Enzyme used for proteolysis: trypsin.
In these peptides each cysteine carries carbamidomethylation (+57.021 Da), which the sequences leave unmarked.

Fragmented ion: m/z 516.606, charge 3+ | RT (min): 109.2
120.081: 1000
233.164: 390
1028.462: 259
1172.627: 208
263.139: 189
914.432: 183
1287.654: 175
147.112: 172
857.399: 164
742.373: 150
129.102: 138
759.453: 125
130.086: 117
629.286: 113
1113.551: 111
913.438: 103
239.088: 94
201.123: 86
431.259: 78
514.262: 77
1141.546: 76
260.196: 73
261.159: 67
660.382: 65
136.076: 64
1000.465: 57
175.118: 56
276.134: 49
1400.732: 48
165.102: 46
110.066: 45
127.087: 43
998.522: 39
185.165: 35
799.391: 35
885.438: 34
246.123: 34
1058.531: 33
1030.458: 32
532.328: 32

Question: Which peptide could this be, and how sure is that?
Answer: FIDLREDLDGNIK 0.99

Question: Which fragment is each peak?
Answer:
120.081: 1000 [imm. F]
233.164: 390 [a2]
1028.462: 259 [?]
1172.627: 208 [y10]
263.139: 189 [?]
914.432: 183 [?]
1287.654: 175 [y11]
147.112: 172 [y1]
857.399: 164 [?]
742.373: 150 [?]
129.102: 138 [y1-H2O]
759.453: 125 [?]
130.086: 117 [y1-NH3]
629.286: 113 [?]
1113.551: 111 [?]
913.438: 103 [?]
239.088: 94 [?]
201.123: 86 [?]
431.259: 78 [y4]
514.262: 77 [DLRE internal]
1141.546: 76 [?]
260.196: 73 [y2]
261.159: 67 [b2]
660.382: 65 [?]
136.076: 64 [?]
1000.465: 57 [?]
175.118: 56 [?]
276.134: 49 [?]
1400.732: 48 [y12]
165.102: 46 [?]
110.066: 45 [?]
127.087: 43 [?]
998.522: 39 [?]
185.165: 35 [?]
799.391: 35 [?]
885.438: 34 [?]
246.123: 34 [?]
1058.531: 33 [?]
1030.458: 32 [?]
532.328: 32 [?]

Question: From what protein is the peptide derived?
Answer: Myosin light chain (Q9Y1U7), residues 130 to 142 (not unique: other genes encoding it, 1).

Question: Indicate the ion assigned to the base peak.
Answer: The peak at m/z 120.081 comes from imm. F, that is, the immonium ion of phenylalanine.

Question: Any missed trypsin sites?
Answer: 1, on the C-terminal side of R5.